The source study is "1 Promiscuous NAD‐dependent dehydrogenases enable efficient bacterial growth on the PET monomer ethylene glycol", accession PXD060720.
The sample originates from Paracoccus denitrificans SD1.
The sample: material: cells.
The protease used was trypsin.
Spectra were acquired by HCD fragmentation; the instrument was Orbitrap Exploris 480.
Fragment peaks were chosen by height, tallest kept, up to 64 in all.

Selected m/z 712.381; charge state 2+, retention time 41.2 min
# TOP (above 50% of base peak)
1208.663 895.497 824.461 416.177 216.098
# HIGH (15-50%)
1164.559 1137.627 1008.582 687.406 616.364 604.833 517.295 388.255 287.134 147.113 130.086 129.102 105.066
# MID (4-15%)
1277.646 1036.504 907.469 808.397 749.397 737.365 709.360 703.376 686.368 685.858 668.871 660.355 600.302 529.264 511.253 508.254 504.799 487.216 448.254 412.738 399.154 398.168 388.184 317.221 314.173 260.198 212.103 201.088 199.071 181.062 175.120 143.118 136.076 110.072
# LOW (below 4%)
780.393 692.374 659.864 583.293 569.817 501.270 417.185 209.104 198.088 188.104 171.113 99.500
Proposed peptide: SQAEIAHAVEAGIK (confidence 99%)
Modifications: none; Elemental formula: C61H102N18O21; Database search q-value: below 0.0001; From protein: ornithine decarboxylase (Pden_2321, A1B4G8); Observed mass: 1422.747 Da; Stretches of unproven order: none
Peak annotations: 216.098 [b2], 895.497 [y9], 824.461 [y8], 416.177 [b4], 1208.663 [y12], 1008.582 [y10], 287.134 [b3], 147.113 [y1], 687.406 [y7], 604.833 [y12++], 388.255 [y4], 129.102 [y1-H2O], 1164.559 [b12], 1137.627 [y11], 616.364 [y6], 517.295 [y5], 130.086 [y1-NH3], 808.397 [b8], 1036.504 [b10], 199.071 [b2-NH3], 660.355 [y13-NH3++], 412.738 [y8++], 1277.646 [b13], 110.072 [imm. H], 737.365 [b7], 907.469 [b9], 201.088 [internal AE], 317.221 [y3], 260.198 [y2], 399.154 [b4-NH3], 529.264 [b5], 504.799 [y10++], 703.376 [precursor-H2O++], 448.254 [y9++], 388.184 [a4], 314.173 [internal AEI], 143.118 [internal AV-CO], 398.168 [b4-H2O], 668.871 [y13++], 600.302 [b6], 709.360 [a7], 511.253 [b5-H2O], 188.104 [a2], 209.104 [internal AH], 659.864 [y13-H2O++], 198.088 [b2-H2O], 171.113 [internal AV], 501.270 [a5]